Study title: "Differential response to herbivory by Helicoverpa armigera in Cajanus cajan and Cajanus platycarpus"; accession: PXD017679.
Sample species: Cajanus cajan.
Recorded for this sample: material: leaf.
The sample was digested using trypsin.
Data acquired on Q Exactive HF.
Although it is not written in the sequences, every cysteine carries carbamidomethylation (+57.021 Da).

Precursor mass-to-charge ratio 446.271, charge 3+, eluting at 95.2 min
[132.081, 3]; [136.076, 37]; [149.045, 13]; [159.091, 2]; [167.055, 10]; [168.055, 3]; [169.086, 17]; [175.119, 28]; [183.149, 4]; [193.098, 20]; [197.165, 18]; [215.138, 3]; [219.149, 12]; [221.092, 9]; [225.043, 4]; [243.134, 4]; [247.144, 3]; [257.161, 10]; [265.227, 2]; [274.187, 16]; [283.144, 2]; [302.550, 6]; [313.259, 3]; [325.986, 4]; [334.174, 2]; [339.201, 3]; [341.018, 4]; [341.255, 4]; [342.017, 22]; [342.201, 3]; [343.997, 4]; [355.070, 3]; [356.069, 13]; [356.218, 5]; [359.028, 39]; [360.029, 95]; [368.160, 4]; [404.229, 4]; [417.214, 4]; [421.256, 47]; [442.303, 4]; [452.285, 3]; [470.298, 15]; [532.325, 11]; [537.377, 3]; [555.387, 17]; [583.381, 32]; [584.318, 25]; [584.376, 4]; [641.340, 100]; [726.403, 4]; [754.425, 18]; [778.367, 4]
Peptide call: KVELLLGYFVR
Assignment confidence: high, 99%
Modified residues: none; Formula: C65H105N15O15; Theoretical neutral mass: 1335.7915 Da; Intensity explained: 58%; Cleavages seen: 7 of 10; Observed mass: 1335.791 Da; Residues the ladder does not order: K1-L4
Ions assigned: Y immonium (136.076); y(1) (175.119); internal GY-CO (193.098); internal EL-CO (215.138); internal FV-CO (219.149); internal GY (221.092); internal EL (243.134); internal FV (247.144); y(2)-NH3 (257.161); y(2) (274.187); internal LGY (334.174); b(3)-H2O (339.201); internal VEL (342.201); internal ELL (356.218); internal GYF (368.160); y(3)-NH3 (404.229); y(3) (421.256); a(4) (442.303); b(4)-H2O (452.285); b(4) (470.298); a(5) (555.387); b(5) (583.381); y(4) (584.318); y(5) (641.340); y(6) (754.425)